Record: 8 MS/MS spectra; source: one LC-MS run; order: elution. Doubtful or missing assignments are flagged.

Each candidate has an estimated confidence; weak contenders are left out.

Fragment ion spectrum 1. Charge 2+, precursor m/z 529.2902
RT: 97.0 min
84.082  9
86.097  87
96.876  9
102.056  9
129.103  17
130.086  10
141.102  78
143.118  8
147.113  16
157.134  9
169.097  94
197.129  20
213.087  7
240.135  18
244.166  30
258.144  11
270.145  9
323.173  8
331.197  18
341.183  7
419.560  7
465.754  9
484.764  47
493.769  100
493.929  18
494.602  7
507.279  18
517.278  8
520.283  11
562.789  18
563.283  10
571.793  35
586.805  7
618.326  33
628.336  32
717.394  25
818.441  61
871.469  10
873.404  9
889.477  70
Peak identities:
y_1 +K	147.113
y_2 +P	244.166
y_3 +S	331.197
y_4 +W	517.278
y_5 +T	618.326
y_6 +V	717.394
y_7 +T	818.441
y_8 +A	889.477
y_9^2+ +P	493.769
b_2 +AP	169.097
b_3 +A	240.135
b_4 +T	341.183
y_1-18	129.103
y_1-17	130.086
y_8-18	871.469
y_9-18^2+	484.764
b_4-18	323.173
a_2	141.102
prec-18^2+	520.283
int(PAT)	270.145
imm(K-17)	84.082
Best match: APATVTWSPK 99%

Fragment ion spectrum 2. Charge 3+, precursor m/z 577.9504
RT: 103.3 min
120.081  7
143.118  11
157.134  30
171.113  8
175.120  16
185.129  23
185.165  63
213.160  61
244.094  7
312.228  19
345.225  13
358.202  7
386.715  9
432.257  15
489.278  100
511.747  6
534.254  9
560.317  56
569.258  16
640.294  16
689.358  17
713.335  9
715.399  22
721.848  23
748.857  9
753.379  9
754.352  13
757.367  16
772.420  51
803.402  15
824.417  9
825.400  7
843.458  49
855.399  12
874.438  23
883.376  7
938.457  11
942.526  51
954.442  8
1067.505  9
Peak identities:
y_1 +R	175.120
y_3 +AV	345.225
y_4 +S	432.257
y_5 +G	489.278
y_6 +A	560.317
y_7 +E	689.358
y_8 +N	803.402
y_9 +A	874.438
b_1 +[Carbamidomethyl]-L	171.113
a_1	143.118
Best match: [Carbamidomethyl]-LAGELMDAANEAGSAVR 20%; LAGELM[Carbamidomethyl]DAANEAGSAVR 15%; LAGELMD[Carbamidomethyl]AANEAGSAVR 15%; LAGE[Carbamidomethyl]LMDAANEAGSAVR 10%
The fragments leave the site open.

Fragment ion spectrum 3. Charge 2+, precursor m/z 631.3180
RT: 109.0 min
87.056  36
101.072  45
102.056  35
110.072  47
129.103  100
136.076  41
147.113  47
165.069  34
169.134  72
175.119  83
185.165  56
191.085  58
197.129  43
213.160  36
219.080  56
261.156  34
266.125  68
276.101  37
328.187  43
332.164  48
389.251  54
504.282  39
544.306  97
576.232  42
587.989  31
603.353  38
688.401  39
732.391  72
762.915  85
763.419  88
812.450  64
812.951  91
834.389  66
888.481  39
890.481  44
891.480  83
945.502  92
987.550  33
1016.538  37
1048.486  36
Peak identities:
y_1 +R	175.119
y_9	834.389
y_11 +DV	1048.486
b_2 +VL	213.160
b_3 +D	328.187
a_2	185.165
Best match: VLDVGC[Carbamidomethyl]GIGGSAR via the M+1 peak 55%

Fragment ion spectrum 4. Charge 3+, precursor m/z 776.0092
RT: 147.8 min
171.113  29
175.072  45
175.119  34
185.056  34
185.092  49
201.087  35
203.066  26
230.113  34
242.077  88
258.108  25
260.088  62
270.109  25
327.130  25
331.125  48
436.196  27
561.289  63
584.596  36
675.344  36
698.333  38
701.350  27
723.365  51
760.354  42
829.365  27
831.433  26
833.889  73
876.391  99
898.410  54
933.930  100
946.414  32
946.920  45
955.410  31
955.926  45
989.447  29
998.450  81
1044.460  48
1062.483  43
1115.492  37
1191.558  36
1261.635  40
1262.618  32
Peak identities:
y_11	1191.558
y_14^2+ +AEQ	760.354
y_15^2+ +F	833.889
y_16^2+ +E	898.410
y_17^2+ +A	933.930
y_18^2+ +E	998.450
y_20^2+ +GA	1062.483
b_2 +DS	203.066
b_3 +G	260.088
b_4 +A	331.125
y_18-18^2+	989.447
b_2-18	185.056
b_3-18	242.077
a_2	175.072
int(GL)	171.113
int(AE)	201.087
int(EQ-28)	230.113
int(EQ)	258.108
Best match: DSGAEAEFAEQSSESKEHAGLF 90%

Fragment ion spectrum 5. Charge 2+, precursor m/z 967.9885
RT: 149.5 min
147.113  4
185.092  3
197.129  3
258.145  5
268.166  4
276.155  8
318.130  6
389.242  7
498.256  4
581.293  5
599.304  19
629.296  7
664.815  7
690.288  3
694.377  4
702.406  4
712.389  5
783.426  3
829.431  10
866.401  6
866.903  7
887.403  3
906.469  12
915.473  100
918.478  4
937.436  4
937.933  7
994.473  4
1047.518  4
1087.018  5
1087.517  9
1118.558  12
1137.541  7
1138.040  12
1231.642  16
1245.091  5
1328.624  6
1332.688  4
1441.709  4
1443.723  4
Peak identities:
y_1 +K	147.113
y_2 +E	276.155
y_3 +I	389.242
y_6 +EAL	702.406
y_8 +TD	918.478
y_9 +E	1047.518
y_11 +IA	1231.642
y_12 +T	1332.688
y_2-18	258.145
y_13-18	1443.723
b_3-18	268.166
Best match: ATLM[Carbamidomethyl]ETIAETDEALIEK 45%; [Carbamidomethyl]-ATLMETIAETDEALIEK 30%
The fragments leave the site open.

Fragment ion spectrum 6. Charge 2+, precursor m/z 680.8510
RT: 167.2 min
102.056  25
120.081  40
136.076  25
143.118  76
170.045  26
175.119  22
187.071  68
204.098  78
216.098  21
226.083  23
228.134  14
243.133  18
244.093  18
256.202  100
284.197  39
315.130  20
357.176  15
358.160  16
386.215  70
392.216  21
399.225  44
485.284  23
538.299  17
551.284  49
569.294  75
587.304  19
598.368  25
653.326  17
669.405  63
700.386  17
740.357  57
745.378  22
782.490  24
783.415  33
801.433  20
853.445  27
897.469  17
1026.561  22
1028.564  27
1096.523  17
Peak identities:
y_2 +NA	204.098
b_2 +[Carbamidomethyl]-LI	284.197
b_3 +D	399.225
b_5 +ST	587.304
b_6 +I	700.386
b_7 +T	801.433
b_9 +NL	1028.564
y_2-17	187.071
y_3-18	315.130
b_5-18	569.294
b_8-18	897.469
a_1	143.118
a_2	256.202
int(TN)	216.098
int(EN-18)	226.083
int(NL)	228.134
int(LE)	243.133
int(EN)	244.093
int(NLE)	357.176
imm(E)	102.056
Best match: [Carbamidomethyl]-LIDSTITNLENA 75%

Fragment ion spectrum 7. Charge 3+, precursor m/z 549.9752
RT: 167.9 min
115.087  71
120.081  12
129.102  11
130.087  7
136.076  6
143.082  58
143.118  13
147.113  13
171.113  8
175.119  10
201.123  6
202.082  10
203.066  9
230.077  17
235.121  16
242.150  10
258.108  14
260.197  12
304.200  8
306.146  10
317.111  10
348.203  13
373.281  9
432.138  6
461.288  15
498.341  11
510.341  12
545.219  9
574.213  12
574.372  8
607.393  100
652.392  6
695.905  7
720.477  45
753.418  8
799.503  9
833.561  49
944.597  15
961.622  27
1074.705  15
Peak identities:
y_1 +K	147.113
y_2 +L	260.197
y_3 +I	373.281
y_4 +H	510.341
y_5 +P	607.393
y_5^2+	304.200
y_6 +L	720.477
y_7 +I	833.561
y_8 +Q	961.622
y_9 +L	1074.705
y_11^2+ +N[Deamidated]N	652.392
y_12^2+ +S	695.905
y_13^2+ +D	753.418
b_2 +AA	143.082
b_3 +D	258.108
b_6 +SN[Deamidated]N	574.213
y_1-18	129.102
y_1-17	130.087
y_8-17	944.597
a_2	115.087
int(N[Deamidated]N-28)	202.082
int(DS)	203.066
int(N[Deamidated]N)	230.077
int(PH)	235.121
int(LQ)	242.150
int(SN[Deamidated]N)	317.111
int(LPH)	348.203
int(DSN[Deamidated]N)	432.138
int(ILPH)	461.288
Best match: AADSN[Deamidated]NLQILPHILK 50%; AADSNN[Deamidated]LQILPHILK 50%
The fragments leave the site open.

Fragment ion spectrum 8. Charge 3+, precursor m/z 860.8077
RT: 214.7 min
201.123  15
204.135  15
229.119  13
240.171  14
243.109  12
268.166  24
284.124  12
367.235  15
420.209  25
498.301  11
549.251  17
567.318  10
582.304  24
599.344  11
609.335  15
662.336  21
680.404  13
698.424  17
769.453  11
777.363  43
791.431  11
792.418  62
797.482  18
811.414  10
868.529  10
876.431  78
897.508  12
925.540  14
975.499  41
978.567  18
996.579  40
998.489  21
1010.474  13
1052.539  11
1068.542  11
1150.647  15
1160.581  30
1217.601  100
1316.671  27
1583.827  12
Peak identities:
y_2 +GK	204.135
y_4 +SE	420.209
y_5 +E	549.251
y_6 +L	662.336
y_7 +D	777.363
y_8 +V	876.431
y_9 +V	975.499
y_11 +GQ	1160.581
y_12 +G	1217.601
y_13 +V	1316.671
y_16 +PGL	1583.827
y_16^2+	792.418
b_8	797.482
b_10 +AG	925.540
b_11 +A	996.579
b_13 +PG	1150.647
b_6-18	567.318
b_7-18	680.404
b_11-18	978.567
int(LS)	201.123
int(DL)	229.119
int(GGQ)	243.109
int(PGL)	268.166
int(PGLV)	367.235
Best match: VVGELSLVAGAPGLVGGQVVDLESEGK via the M+1 peak 99%

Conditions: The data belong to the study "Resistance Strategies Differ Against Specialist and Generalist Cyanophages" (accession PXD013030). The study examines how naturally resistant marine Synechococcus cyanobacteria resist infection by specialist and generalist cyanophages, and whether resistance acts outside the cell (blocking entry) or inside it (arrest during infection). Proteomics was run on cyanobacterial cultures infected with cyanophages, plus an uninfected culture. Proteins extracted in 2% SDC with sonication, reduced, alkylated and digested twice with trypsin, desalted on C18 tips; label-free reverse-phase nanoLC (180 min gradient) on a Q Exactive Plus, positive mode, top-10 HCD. Recorded for this sample: organism: Synechococcus; treatment: cyanophage infection. Proteins were subjected to digestion with trypsin. Fragmentation: HCD.